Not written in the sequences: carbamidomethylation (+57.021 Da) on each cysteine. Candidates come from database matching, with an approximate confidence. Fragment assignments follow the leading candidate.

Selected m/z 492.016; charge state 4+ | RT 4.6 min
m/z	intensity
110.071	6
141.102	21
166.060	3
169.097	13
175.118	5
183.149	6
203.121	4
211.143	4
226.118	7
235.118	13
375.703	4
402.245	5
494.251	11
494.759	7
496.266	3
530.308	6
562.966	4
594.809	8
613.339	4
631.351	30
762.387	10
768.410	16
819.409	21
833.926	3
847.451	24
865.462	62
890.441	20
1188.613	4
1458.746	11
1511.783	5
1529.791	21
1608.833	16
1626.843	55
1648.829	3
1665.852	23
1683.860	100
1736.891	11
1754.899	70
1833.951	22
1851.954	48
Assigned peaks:
175.118: y1
402.245: y3
530.308: y4
631.351: y5
768.410: y6
865.462: y7
1188.613: y10
594.809: y10^2+
1458.746: y12
1529.791: y13
1626.843: y14
1683.860: y15
1754.899: y16
1851.954: y17
211.143: b2
613.339: y5-H2O
375.703: y6-H2O^2+
847.451: y7-H2O
1511.783: y13-H2O
1608.833: y14-H2O
1665.852: y15-H2O
833.926: y15-NH3^2+
1736.891: y16-H2O
1833.951: y17-H2O
183.149: a2
141.102: int PA-CO
169.097: int PA
226.118: int PAG
235.118: int PH
110.071: Imm-H
Peptide: LPAGPANRPPEPHTQVQR
Match confidence: 0.99
Calculated mass: 1964.0340 Da | Share of listed intensity explained: 88% | Bond coverage: 13 of 17 | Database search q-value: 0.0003

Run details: The protease here was trypsin. Instrument: Orbitrap Fusion Lumos.